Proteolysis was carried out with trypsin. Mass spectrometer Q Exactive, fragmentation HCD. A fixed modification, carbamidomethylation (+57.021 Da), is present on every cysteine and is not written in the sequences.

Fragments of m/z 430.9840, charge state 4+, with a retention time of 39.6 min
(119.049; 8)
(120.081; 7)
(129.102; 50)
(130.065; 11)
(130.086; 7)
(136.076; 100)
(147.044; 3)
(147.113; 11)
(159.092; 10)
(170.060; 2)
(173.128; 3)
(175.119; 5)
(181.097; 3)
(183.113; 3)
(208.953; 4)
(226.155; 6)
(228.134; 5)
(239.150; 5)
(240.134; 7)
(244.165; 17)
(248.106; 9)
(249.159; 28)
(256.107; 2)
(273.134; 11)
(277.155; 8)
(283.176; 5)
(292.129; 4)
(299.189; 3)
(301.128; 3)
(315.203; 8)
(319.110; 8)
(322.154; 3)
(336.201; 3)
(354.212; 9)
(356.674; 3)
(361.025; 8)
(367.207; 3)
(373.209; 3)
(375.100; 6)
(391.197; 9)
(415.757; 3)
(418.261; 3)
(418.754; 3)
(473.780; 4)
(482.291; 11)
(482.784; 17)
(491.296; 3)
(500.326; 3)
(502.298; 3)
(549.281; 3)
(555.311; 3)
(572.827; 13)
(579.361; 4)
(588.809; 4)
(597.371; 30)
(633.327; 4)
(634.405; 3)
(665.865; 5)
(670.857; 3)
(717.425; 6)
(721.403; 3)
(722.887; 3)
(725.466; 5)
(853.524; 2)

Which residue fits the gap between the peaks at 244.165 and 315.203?
The match is alanine (A): gap 71.038, residue mass 71.037.

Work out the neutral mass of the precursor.
1719.907 Da, i.e. (m/z − 1.00728) × 4.

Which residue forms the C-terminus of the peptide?
Lysine, K.

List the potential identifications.
YLNWYQQKPGKAPK, probability 99%

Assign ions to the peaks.
147.113 (y1+); 244.165 (y2+); 315.203 (y3+); 597.371 (y6+); 299.189 (y6++); 725.466 (y7+); 853.524 (y8+); 491.296 (y9++); 572.827 (y10++); 665.865 (y11++); 722.887 (y12++); 277.155 (b2+); 391.197 (b3+); 129.102 (y1-H2O+); 130.086 (y1-NH3+); 226.155 (y2-H2O+); 418.754 (y8-NH3++); 482.784 (y9-NH3++); 249.159 (a2+); 228.134 (internal LN); 273.134 (internal NW-CO); 283.176 (internal KPG); 292.129 (internal YQ); 301.128 (internal NW); 354.212 (internal QKP); 136.076 (imm Y); 159.092 (imm W)

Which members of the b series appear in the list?
b2 and b3.

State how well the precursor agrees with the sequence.
Calculated m/z: 430.9847; error: -1.6 ppm.